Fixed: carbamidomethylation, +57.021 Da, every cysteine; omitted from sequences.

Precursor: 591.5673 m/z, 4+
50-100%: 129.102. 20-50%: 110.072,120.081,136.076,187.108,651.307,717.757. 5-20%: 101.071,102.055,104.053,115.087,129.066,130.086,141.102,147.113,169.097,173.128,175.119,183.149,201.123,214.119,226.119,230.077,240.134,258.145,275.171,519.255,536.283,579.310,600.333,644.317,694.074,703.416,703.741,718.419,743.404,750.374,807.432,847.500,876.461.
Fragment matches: y1 +K 147.113; y2 +Q 275.171; y4 +NF 536.283; y5 +N(deam) 651.307; y6 +V 750.374; b2(2+) +KK 129.102; b5 +VED 600.333; b13(2+) 807.432; y1-17 130.086; y2-17 258.145; y4-17 519.255; int(N(deam)N) 230.077; immonium Q 101.071; immonium E 102.055; immonium F 120.081
Candidates:
1. KKVEDKKKELEEEVN(deam)NFQK (0.85)
Modified residues: deamidation on N15; Monoisotopic mass: 2362.2380 Da; Mass error: +0.9 ppm; Explained intensity: 52%; Neutral mass: 2362.240 Da

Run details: Material from Homo sapiens was analysed. Digested with trypsin. Fragmentation | HCD.